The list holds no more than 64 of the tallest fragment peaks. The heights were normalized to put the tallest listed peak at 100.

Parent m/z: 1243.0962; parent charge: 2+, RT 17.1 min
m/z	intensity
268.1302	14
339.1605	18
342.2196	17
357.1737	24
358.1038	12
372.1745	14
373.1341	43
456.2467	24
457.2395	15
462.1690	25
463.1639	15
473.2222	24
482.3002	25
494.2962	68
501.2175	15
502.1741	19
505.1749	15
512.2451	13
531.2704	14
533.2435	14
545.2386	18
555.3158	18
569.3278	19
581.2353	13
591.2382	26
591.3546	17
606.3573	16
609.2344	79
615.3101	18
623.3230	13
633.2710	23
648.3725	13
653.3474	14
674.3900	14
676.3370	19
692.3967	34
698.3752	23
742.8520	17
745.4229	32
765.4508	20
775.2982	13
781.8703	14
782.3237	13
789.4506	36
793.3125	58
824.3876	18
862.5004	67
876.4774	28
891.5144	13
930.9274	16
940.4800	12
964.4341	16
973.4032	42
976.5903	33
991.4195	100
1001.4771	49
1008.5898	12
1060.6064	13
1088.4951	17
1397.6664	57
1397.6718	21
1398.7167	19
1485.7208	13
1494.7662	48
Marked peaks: 633.2710 is y5+; 1001.4771 is y9+; 1088.4951 is y10+; 1494.7662 is y14+; 462.1690 is b4+; 609.2344 is b5+; 793.3125 is b7+; 991.4195 is b9+; 1397.6718 is b13+; 373.1341 is y3-H2O+; 502.1741 is y4-H2O+; 545.2386 is b5-CH4SO+; 775.2982 is b7-H2O+; 973.4032 is b9-H2O+; 581.2353 is a5+; 357.1737 is int SPTA; 372.1745 is int IEE; 482.3002 is int PTAVI; 494.2962 is int PPLVS; 501.2175 is int IEEE
Peptide call: NAEM[Oxidation]FPSPTPPLVSPTAVIEEEN
Certainty: 0.90
Not ruled out: none
Modified residues: oxidation on M4 | Molecular formula: C109H169N25O39S | Source protein: Protein SRL3 (SRL3, P36167) | Organism: Saccharomyces cerevisiae | Measured neutral mass: 2484.178 Da | Peptide ends: one end was not made by the enzyme | Residues whose order the peaks leave open: N1-M4, P6-S7, P8-T9, P10-V13, P15-V18, I19-N23

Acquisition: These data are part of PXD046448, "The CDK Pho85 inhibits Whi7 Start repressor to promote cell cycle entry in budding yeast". Species: Saccharomyces cerevisiae. Recorded for this sample: genotype: wild type; method: TiO2 phospho enrichment, timsTOF Flex ddaPASEF. The peptides result from digestion with trypsin.